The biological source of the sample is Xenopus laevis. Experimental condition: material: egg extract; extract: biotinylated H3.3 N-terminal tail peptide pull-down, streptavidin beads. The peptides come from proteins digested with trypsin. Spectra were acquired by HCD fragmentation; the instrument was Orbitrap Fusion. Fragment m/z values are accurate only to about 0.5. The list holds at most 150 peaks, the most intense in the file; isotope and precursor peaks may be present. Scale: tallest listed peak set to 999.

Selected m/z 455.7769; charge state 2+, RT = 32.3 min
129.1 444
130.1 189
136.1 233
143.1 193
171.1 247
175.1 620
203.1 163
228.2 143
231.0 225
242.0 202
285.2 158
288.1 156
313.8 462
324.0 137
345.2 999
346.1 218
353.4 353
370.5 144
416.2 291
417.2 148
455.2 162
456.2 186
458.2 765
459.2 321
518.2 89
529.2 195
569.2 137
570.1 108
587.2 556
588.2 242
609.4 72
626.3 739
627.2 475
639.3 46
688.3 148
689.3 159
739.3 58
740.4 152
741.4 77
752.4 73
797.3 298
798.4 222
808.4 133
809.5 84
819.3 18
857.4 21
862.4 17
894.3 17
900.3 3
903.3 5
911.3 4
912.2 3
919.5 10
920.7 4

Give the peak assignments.
143.1: a(2) | 171.1: b(2) | 175.1: y(1) | 285.2: b(3) | 288.1: y(2) | 313.8: y(5)^2 | 416.2: y(3) | 529.2: y(4) | 609.4: y(5)-NH3 | 626.3: y(5) | 740.4: y(6) | 741.4: y(6) isotope | 797.3: y(7)

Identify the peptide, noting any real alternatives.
{"LGNPIQIR": "99%"}

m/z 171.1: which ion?
Peak at m/z 171.1, assigned b(2): the first 2 residues (LG), charge 1+.

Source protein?
Heat shock 70 kDa protein 4 (hspa4.L, A0A1L8GXI4), residues 680 to 687 (other genes whose proteins hold it: 2).

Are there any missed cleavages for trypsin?
There are none.